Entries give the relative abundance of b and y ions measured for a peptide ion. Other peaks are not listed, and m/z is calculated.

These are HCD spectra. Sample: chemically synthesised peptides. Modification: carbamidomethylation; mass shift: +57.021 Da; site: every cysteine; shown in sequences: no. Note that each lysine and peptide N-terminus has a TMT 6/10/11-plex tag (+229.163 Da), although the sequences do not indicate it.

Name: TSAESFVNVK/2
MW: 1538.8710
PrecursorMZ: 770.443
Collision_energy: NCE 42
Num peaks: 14
331.218 35 b1
376.276 100 y1
418.250 27 b2
475.344 24 y2
489.287 23 b3
589.387 32 y3
618.330 49 b4
688.456 14 y4
705.362 51 b5
852.430 34 b6
922.556 10 y6
951.498 17 b7
1065.541 16 b8
1164.610 4 b9

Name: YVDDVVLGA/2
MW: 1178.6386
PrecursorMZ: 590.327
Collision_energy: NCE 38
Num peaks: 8
147.076 10 y2
260.160 10 y3
393.234 7 b1
492.302 5 b2
607.329 10 b3
722.356 100 b4
821.424 89 b5
920.493 41 b6

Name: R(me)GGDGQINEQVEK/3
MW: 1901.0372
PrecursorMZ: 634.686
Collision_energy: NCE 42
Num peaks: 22
200.647 1 b1++
315.182 73 b4++
343.693 15 b5++
376.276 70 y1
400.287 3 b1
407.722 89 b6++
464.264 23 b7++
505.318 100 y2
521.286 48 b8++
585.807 36 b9++
604.387 67 y3
629.357 35 b4
649.836 12 b10++
686.378 15 b5
699.370 2 b11++
732.445 21 y4
814.437 58 b6
861.488 14 y5
927.521 9 b7
975.531 11 y6
1041.564 8 b8
1170.606 5 b9

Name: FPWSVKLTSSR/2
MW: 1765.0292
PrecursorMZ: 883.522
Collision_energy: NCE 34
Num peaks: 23
175.119 14 y1
262.151 4 y2
349.183 3 y3
377.239 69 b1
450.231 5 y4
474.291 4 b2
553.840 4 y8++
563.315 4 y5
602.368 3 b6++
646.880 2 y9++
658.910 3 b7++
660.371 6 b3
695.406 41 y10++
709.434 4 b8++
747.403 7 b4
796.466 3 b10++
846.471 4 b5
920.573 7 y6
1019.641 5 y7
1106.673 11 y8
1203.729 4 b6
1292.752 9 y9
1389.805 100 y10

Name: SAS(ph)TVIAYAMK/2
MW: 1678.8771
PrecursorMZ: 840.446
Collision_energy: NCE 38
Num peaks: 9
317.202 35 b1
376.276 100 y1
388.239 30 b2
507.316 50 y2
578.353 44 y3
741.417 42 y4
812.454 57 y5
925.538 41 y6
1024.606 10 y7

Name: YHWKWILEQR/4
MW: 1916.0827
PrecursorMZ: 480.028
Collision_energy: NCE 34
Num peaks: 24
175.119 12 y1
265.650 15 b2++
273.156 1 y4++
303.178 38 y2
358.548 87 b4+++
358.690 22 b3++
393.234 24 b1
420.574 47 b5+++
422.737 1 y6++
432.220 25 y3
458.269 19 b6+++
495.964 5 b7+++
508.959 1 y9+++
530.292 77 b2
537.318 86 b4++
538.978 2 b8+++
545.304 100 y4
601.366 55 y7++
630.358 19 b5++
658.388 34 y5
686.900 6 b6++
694.406 17 y8++
716.372 1 b3
844.468 27 y6

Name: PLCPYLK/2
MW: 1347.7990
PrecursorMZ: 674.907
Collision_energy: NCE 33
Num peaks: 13
327.223 3 b1
376.276 68 y1
440.307 52 b2
455.257 3 y5++
489.360 24 y2
600.338 77 b3
652.423 9 y3
697.390 1 b4
749.476 100 y4
860.454 11 b5
909.507 29 y5
973.538 12 b6
1022.591 7 y6